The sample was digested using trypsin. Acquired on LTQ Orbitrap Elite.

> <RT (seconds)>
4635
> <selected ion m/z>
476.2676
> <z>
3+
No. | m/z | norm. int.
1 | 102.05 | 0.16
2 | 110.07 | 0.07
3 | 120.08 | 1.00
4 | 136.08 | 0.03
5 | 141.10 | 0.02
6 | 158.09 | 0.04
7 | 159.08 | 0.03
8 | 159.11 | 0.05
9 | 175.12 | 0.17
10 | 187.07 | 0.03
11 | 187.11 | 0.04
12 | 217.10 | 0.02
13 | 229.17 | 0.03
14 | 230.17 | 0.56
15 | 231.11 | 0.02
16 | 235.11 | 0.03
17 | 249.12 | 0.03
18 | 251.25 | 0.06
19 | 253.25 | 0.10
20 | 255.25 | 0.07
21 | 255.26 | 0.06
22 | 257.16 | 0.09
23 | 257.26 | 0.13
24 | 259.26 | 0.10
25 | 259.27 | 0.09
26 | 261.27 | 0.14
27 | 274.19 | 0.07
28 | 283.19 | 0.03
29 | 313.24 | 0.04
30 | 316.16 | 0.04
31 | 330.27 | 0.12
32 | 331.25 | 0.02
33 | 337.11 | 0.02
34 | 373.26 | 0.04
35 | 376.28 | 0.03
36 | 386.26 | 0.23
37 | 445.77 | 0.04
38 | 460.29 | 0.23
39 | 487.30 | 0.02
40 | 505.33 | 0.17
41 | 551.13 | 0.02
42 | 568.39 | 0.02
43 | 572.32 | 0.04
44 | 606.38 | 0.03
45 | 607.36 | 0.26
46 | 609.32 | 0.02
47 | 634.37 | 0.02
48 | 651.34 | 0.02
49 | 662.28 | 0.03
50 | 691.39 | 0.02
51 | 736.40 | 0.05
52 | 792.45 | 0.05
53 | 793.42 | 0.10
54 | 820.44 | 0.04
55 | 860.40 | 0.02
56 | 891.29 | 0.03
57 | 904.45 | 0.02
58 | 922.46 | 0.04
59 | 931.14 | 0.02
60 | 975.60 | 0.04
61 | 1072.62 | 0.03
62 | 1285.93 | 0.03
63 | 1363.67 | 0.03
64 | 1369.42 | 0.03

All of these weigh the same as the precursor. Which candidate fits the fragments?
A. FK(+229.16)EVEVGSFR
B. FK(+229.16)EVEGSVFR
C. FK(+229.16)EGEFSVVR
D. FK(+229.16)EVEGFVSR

C: FK(+229.16)EGEFSVVR. Matched b and y ion counts: 5 for A, 5 for B, 12 for C and 5 for D.

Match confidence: 99%
Marked peaks: 102.05 immonium E, 120.08 immonium F, 158.09 y1-NH3+, 159.08 internal EG-CO, 159.11 internal SV-CO, 175.12 y1+, 187.07 internal EG, 187.11 internal SV, 217.10 internal FS-H2O, 230.17 cleaved tag, 235.11 internal FS, 257.16 y2-NH3+, 274.19 y2+, 373.26 y3+, 460.29 y4+, 487.30 internal K(+229.16)E, 505.33 b2+, 606.38 a3+, 607.36 y5+, 634.37 b3+, 691.39 b4+, 736.40 y6+, 792.45 a5+, 793.42 y7+, 820.44 b5+, 904.45 y8-H2O+, 922.46 y8+